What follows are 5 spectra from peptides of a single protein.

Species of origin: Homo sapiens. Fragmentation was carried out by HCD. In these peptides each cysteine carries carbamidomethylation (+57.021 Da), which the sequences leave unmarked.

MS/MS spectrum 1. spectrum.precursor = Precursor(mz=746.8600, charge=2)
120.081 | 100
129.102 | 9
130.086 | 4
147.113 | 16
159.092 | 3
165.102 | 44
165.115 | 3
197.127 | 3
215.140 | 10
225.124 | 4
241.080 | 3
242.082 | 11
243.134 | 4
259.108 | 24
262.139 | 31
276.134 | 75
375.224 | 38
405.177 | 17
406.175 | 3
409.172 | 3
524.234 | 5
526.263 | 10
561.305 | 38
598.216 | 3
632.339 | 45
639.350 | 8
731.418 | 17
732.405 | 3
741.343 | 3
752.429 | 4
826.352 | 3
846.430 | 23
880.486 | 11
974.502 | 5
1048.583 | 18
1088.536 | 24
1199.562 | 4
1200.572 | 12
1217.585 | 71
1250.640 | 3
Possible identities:
#1 FQENQDVAWLDK, 99%
Fragment matches: {"120.081": "imm F", "276.134": "b2", "1217.585": "y10", "632.339": "y5", "375.224": "y3", "561.305": "y4", "262.139": "y2", "259.108": "b2-NH3", "1088.536": "y9", "846.430": "y7", "731.418": "y6", "405.177": "b3", "147.113": "y1", "1200.572": "y10-NH3", "129.102": "y1-H2O", "974.502": "y8", "130.086": "y1-NH3", "1199.562": "y10-H2O", "159.092": "imm W"}

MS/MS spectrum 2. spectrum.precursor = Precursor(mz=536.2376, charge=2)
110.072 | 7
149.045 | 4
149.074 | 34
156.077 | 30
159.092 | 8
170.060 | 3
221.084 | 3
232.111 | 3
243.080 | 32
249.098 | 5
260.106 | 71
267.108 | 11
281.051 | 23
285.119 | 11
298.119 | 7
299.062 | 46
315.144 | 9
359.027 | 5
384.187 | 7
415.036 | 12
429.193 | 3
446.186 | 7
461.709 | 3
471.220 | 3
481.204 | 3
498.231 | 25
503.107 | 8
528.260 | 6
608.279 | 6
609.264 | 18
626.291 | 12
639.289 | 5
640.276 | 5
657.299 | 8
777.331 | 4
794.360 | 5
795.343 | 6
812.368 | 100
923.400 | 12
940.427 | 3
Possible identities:
#1 MQWQNVEH, 99%
Fragment matches: {"812.368": "y6", "260.106": "b2", "243.080": "b2-NH3", "156.077": "y1", "498.231": "y4", "609.264": "y5-NH3", "923.400": "y7-NH3", "626.291": "y5", "285.119": "y2", "267.108": "y2-H2O", "315.144": "internal QW", "159.092": "imm W", "110.072": "imm H", "384.187": "y3", "446.186": "b3", "528.260": "internal WQNV", "795.343": "y6-NH3", "608.279": "y5-H2O", "794.360": "y6-H2O", "481.204": "y4-NH3", "940.427": "y7", "461.709": "y7-H2O++", "471.220": "internal QNVE", "232.111": "a2"}

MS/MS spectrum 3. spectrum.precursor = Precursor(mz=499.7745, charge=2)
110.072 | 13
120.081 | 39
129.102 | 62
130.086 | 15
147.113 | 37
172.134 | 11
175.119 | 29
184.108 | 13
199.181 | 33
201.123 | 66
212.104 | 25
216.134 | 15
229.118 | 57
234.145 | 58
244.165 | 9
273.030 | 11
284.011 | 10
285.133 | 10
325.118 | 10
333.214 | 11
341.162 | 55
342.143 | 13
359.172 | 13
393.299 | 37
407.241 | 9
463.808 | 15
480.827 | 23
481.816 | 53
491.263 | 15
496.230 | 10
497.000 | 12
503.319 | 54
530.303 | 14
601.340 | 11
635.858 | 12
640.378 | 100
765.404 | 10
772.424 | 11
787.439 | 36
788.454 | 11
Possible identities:
#1 NPFHGIVSK, 99%
Fragment matches: {"640.378": "y6", "129.102": "y1-H2O", "234.145": "y2", "341.162": "b3-H2O", "503.319": "y5", "120.081": "imm F", "147.113": "y1", "787.439": "y7", "212.104": "b2", "491.263": "prec-NH3++", "216.134": "y2-H2O", "130.086": "y1-NH3", "359.172": "b3", "184.108": "a2", "342.143": "b3-NH3", "110.072": "imm H", "333.214": "y3", "496.230": "b4", "285.133": "internal FH", "765.404": "b7", "407.241": "internal HGIV"}

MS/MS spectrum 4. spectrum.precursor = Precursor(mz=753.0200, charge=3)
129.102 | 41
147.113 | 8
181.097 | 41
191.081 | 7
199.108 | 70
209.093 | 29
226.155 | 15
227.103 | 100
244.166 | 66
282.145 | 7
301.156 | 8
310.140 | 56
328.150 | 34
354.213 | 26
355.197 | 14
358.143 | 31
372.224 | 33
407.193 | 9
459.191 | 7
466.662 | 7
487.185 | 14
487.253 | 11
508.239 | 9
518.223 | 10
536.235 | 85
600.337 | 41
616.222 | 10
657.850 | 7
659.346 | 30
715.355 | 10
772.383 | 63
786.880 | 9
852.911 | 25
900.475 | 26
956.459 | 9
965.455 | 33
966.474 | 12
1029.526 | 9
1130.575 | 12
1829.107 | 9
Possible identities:
#1 EPTPEMEELATEKGDLDQPK, 99%
Fragment matches: {"227.103": "b2", "536.235": "b5-H2O", "199.108": "a2", "244.166": "y2", "772.383": "y7", "310.140": "b3-H2O", "129.102": "y1-H2O", "600.337": "y5", "328.150": "b3", "965.455": "y17++", "372.224": "y3", "358.143": "internal PEM", "209.093": "b2-H2O", "354.213": "y3-H2O", "900.475": "y8", "226.155": "y2-H2O", "487.185": "internal PEME", "355.197": "y3-NH3", "1130.575": "y10", "487.253": "y4", "715.355": "y6", "407.193": "b4-H2O", "1029.526": "y9", "956.459": "y17-H2O++", "786.880": "y14++", "147.113": "y1", "459.191": "internal TPEM", "657.850": "y12++"}

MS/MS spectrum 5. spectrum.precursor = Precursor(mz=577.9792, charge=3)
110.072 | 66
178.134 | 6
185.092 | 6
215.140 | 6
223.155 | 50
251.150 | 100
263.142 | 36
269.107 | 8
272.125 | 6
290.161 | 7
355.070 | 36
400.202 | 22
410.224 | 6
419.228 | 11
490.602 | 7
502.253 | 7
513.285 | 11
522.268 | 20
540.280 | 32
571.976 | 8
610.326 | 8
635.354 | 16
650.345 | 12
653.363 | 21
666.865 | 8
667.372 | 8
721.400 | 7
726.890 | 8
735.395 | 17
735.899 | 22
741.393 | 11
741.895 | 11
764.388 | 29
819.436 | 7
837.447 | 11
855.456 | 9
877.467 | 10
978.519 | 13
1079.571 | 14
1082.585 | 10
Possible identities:
#1 HLTTSITTLNHLHML, 99%
Fragment matches: {"251.150": "b2", "110.072": "imm H", "223.155": "a2", "263.142": "y2", "540.280": "b5", "764.388": "y6", "735.899": "b13++ 13C", "400.202": "y3", "653.363": "b6", "522.268": "b5-H2O", "735.395": "b13++", "635.354": "b6-H2O", "1079.571": "y9", "978.519": "y8", "650.345": "y5", "419.228": "b8-H2O++", "513.285": "y4", "837.447": "b8-H2O", "741.895": "y13++ 13C", "741.393": "y13++", "877.467": "y7", "1082.585": "b10", "855.456": "b8", "571.976": "prec-H2O+++", "269.107": "internal HM", "610.326": "b11++", "726.890": "b13-NH3++", "667.372": "b12++ 13C", "666.865": "b12++", "502.253": "internal NHLH", "215.140": "internal LT"}

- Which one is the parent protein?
  Vacuolar protein sorting-associated protein 53 homolog (VPS53, Q5VIR6).

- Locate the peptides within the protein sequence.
  HLTTSITTLNHLHML (141-155), FQENQDVAWLDK (272-283), EPTPEMEELATEKGDLDQPK (389-408), NPFHGIVSK (415-423), MQWQNVEH (623-630).

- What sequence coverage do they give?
  8% of the sequence (64 out of 832 residues).